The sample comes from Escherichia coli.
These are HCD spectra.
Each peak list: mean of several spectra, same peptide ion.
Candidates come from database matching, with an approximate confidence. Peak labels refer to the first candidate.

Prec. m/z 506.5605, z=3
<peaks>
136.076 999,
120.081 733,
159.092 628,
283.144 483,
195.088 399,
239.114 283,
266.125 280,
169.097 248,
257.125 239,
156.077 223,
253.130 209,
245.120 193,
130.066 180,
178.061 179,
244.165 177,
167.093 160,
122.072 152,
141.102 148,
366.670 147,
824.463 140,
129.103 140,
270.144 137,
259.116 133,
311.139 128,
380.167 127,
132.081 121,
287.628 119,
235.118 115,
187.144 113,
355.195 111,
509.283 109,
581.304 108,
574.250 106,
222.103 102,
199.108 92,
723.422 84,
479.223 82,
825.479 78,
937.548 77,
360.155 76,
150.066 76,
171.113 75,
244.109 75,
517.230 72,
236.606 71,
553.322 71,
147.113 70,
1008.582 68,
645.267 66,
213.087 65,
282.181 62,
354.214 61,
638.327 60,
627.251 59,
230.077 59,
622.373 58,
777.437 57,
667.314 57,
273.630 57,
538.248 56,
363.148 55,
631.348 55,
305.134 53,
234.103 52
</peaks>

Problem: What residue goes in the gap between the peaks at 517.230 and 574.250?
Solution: The peaks are 57.020 apart, matching glycine (G) with residue mass 57.021.

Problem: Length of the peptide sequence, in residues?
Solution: Peptide length = 13 residues.

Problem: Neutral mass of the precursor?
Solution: Applying (m/z − 1.00728) × 3 yields 1516.660 Da.

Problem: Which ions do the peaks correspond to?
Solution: 257.125 [y2 +HT]; 222.103 [y3(2+) +W]; 645.267 [y5 +DS]; 195.088 [b2 +GH]; 266.125 [b3 +A]; 380.167 [b4 +N]; 517.230 [b5 +H]; 259.116 [b5(2+)]; 574.250 [b6 +G]; 287.628 [b6(2+)]; 538.248 [b10(2+)]; 239.114 [y2-H2O]; 627.251 [y5-H2O]; 363.148 [b4-NH3]; 167.093 [a2]; 159.092 [immonium W]

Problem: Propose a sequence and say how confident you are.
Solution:
#1 GHANHGWLDSWHT: 0.99

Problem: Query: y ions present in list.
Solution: y2, y3 and y5.

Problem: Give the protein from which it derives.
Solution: Quercetin 2,3-dioxygenase (yhhW, P46852), residues 11 to 23.